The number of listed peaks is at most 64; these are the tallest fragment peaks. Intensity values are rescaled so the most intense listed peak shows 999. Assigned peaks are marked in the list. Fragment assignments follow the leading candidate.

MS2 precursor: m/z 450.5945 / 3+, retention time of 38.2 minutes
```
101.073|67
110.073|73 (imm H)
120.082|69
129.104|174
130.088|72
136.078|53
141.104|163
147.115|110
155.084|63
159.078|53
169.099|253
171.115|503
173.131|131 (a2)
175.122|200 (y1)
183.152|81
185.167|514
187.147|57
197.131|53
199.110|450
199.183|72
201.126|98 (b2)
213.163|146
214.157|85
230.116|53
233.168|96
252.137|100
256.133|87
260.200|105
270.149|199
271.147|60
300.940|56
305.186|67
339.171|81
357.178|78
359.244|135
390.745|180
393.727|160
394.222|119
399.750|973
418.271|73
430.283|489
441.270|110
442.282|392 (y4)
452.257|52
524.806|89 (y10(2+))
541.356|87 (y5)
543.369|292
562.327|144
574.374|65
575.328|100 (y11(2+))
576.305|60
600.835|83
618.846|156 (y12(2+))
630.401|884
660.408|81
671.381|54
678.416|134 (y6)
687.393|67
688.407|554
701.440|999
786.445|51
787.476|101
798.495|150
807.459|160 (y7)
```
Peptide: ISTGAIEHVPVAR, high
PTMs: none; Molecular formula: C59H100N18O18; Theoretical neutral mass: 1348.7463 Da; Cleavages seen: 8 of 12; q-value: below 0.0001; Observed mass: 1348.762 Da
Looks chimeric with: LVNGVLGTK (2+, m/z 450.79): 147.115 is y1, 213.163 is b2, 305.186 is y3, 418.271 is y4, 688.407 is y7, 787.476 is y8

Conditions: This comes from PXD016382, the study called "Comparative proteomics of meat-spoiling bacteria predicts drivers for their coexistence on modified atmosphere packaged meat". The sample: material: bacterial cells; medium: meat simulation medium; time: exponential growth phase. Digest: trypsin. The fragmentation method was HCD, and the measurements were made on Q Exactive HF-X.